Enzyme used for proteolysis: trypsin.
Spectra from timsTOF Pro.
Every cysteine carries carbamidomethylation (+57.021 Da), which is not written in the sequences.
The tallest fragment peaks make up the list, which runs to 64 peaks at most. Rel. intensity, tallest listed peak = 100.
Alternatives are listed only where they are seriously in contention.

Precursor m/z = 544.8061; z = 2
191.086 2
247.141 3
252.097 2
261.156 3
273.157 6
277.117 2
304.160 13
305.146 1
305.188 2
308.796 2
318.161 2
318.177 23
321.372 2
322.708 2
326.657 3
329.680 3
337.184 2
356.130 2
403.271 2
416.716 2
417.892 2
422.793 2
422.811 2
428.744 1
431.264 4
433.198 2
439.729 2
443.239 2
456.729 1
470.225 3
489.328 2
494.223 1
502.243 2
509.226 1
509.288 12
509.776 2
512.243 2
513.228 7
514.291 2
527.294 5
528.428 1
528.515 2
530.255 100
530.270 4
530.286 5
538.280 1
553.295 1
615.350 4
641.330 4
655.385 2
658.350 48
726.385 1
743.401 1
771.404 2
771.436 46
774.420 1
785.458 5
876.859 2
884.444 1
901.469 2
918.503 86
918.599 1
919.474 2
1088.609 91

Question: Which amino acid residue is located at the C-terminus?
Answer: R = arginine.

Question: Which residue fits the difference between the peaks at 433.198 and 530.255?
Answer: The gap is 97.057, which matches proline (P), residue mass 97.053.

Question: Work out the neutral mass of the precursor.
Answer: 1087.598 Da, calculated as (m/z − 1.00728) × 2.

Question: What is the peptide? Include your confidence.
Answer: AVFLKPEER
Conf.: 99%
Other contenders: n/a

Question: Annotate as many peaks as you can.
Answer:
530.255,y4
1088.609,precursor
918.503,y7
658.350,y5
771.436,y6
318.177,b3
304.160,y2
509.288,y8^2
513.228,y4-17
785.458,b7
431.264,b4
641.330,y5-17
247.141,int. VF
329.680,y5^2
901.469,y7-17
433.198,y3
403.271,a4
512.243,y4-18

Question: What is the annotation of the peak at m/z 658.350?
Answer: At m/z 658.350: y5, corresponding to the last 5 residues (KPEER), charge 1+.

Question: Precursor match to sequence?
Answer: Computed m/z 544.8086, giving -4.5 ppm error.